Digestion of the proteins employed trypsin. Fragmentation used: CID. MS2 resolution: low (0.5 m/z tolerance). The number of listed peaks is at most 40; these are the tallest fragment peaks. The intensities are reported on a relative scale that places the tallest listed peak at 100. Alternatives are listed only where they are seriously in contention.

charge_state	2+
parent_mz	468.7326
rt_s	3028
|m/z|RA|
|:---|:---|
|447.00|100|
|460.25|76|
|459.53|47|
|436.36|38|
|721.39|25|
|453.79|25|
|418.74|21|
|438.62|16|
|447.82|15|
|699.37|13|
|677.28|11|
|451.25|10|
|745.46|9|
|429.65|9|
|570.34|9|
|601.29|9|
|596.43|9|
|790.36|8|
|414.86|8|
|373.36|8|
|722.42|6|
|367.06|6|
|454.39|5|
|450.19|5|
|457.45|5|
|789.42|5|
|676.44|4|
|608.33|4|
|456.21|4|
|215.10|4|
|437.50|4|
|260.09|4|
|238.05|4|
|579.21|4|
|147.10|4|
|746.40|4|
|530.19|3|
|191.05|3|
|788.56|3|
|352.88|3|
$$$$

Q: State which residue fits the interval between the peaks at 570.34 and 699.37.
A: Taking the difference yields 129.03, in agreement with glutamate (E), residue mass 129.04.

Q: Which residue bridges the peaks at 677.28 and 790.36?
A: The gap is 113.08, which matches leucine or isoleucine (L/I), residue mass 113.08.

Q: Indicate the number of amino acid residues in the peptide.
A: The peptide is 7 residues long.

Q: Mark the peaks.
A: 147.10 y1 +K | 260.09 y2 +L | 570.34 y4 +YF | 699.37 y5 +E | 418.74 y6²⁺ +H | 238.05 b2 +[Carbamyl]-GH | 367.06 b3 +E | 530.19 b4 +Y | 677.28 b5 +F | 790.36 b6 +L | 459.53 p-H2O²⁺

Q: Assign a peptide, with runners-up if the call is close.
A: [Carbamyl]-GHEYFLK, 0.85

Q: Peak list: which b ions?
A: b2, b3, b4, b5 and b6.

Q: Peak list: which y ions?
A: y1, y2, y4, y5 and y6.